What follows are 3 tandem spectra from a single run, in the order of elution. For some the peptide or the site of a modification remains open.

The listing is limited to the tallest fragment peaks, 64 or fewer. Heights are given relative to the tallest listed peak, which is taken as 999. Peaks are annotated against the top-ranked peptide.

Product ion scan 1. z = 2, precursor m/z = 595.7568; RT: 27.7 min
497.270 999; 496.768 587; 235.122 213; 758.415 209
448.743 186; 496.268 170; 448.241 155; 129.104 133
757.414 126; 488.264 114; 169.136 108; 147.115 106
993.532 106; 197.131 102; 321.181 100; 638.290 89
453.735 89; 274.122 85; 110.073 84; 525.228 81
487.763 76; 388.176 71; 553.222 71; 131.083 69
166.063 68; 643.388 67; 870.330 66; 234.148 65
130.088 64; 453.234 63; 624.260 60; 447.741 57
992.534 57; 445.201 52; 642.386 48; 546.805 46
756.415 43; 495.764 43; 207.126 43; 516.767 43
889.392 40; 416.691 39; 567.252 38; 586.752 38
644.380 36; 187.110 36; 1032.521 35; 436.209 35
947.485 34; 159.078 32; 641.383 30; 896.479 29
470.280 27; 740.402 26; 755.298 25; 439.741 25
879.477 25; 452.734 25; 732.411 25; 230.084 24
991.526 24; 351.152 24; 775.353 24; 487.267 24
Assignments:
  147.115 y1
  234.148 y2
  321.181 y3
  436.209 y4
  567.252 y5
  638.290 y6
  775.353 y7
  388.176 y7 2+
  416.691 y8 2+
  889.392 y9
  445.201 y9 2+
  553.222 b6
  624.260 b7
  755.298 b8
  870.330 b9
  129.104 y1-H2O
  130.088 y1-NH3
  274.122 a3
  525.228 a6
  586.752 prec-H2O 2+
  110.073 immonium H
Call: N(-17.03)GFGGHAMDSSK
Posterior probability: 0.70
Measured neutral mass: 1189.499 Da

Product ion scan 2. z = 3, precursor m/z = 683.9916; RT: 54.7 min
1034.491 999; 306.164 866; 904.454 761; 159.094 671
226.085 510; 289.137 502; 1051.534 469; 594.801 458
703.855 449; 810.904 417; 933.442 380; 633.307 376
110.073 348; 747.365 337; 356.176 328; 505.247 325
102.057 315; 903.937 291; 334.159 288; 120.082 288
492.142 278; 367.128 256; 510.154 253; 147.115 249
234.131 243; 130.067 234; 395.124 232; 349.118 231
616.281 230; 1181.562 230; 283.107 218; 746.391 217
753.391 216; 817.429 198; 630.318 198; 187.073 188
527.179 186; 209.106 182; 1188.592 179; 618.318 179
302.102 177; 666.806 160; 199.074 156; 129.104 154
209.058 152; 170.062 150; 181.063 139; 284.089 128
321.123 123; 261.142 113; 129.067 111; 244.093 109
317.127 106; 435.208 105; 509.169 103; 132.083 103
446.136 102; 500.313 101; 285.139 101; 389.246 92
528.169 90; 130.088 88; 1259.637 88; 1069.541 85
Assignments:
  147.115 y1
  505.247 y5
  633.307 y6
  746.391 y7
  817.429 y8
  1051.534 y10
  1188.592 y11
  594.801 y11 2+
  1259.637 y12
  630.318 y12 2+
  703.855 y13 2+
  753.391 y14 2+
  810.904 y15 2+
  903.937 y17 2+
  244.093 b2
  129.104 y1-H2O
  130.088 y1-NH3
  616.281 y6-NH3
  226.085 b2-H2O
  283.107 b3-H2O
  284.089 b3-NH3
  527.179 b5-H2O
  528.169 b5-NH3
  102.057 a1
  187.073 internal-GE
  209.106 internal-AH
  285.139 internal-HF
  302.102 internal-GED
  356.176 internal-FAH
  110.073 immonium H
  120.082 immonium F
Call: ENGEDVFAHFSAIQGD(-18.01)GFK
Posterior probability: 0.85
Elemental formula: C92H128N24O30
Mass error: +14.7 ppm
Taxon: Leuconostoc gelidum
Measured neutral mass: 2048.953 Da
Order not shown by the fragments: E1-N2, G3-E4, F10-S11, G15-F18

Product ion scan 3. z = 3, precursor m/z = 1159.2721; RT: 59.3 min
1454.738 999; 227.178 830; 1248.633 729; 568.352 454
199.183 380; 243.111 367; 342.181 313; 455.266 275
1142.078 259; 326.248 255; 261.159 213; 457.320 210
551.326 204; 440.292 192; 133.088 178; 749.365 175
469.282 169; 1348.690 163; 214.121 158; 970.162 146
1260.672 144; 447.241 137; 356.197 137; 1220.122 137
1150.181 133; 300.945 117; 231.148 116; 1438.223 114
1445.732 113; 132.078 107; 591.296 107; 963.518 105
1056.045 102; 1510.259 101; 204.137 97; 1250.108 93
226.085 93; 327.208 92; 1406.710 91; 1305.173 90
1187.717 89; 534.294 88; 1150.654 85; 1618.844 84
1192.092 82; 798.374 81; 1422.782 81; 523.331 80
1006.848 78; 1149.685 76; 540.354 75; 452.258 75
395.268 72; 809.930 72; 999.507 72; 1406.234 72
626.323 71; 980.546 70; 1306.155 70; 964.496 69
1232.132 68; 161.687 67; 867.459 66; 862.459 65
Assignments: none
Call: no peptide assigned
Measured neutral mass: 3474.794 Da

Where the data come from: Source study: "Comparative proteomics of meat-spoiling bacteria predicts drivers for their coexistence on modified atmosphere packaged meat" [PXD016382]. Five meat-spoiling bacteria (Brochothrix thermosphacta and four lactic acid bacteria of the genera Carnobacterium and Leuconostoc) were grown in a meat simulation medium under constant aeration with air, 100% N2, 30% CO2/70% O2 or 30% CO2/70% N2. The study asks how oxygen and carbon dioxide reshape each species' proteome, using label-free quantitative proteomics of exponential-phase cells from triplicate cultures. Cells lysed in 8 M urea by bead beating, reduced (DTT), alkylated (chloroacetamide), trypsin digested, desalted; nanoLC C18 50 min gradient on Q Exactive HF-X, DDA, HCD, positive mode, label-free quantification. Experimental condition: material: bacterial cells; medium: meat simulation medium; time: exponential growth phase. Proteolysis: trypsin. Spectra were recorded on Q Exactive HF-X using HCD fragmentation.